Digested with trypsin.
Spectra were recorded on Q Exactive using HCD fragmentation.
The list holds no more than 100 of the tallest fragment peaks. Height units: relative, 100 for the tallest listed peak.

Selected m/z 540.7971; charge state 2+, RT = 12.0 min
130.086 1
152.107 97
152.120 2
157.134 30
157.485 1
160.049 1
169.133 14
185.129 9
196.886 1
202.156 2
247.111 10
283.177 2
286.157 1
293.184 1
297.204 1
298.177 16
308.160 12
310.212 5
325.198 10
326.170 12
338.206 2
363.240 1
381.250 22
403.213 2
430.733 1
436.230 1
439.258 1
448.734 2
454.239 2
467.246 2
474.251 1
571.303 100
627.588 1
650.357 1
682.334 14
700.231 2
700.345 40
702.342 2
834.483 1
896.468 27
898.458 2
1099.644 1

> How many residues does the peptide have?
The peptide is 9 residues long.

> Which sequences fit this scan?
ALK(cr)EPARPM
Match confidence: very likely

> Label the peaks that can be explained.
y2 247.111
y3 403.213
y4 474.251
y5 571.303
y5^2 286.157
y6 700.345
y7 896.468
y7^2 448.734
b2 185.129
b3 381.250
b7 834.483
y6-H2O 682.334
b3-H2O 363.240
a2 157.134
int K(cr)E-CO 298.177
int K(cr)E-H2O 308.160
int LK(cr) 310.212
int PAR 325.198
int K(cr)E 326.170
int LK(cr)E 439.258
int EPAR 454.239

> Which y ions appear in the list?
y2, y3, y4, y5, y6 and y7.

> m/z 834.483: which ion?
The peak at m/z 834.483 is assigned to b7, which represents the first 7 residues (ALKEPAR), charge 1+.

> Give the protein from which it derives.
Phosphoglycerate kinase (pgk, Q8XD03), residues 177 to 185.

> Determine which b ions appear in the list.
b2, b3 and b7.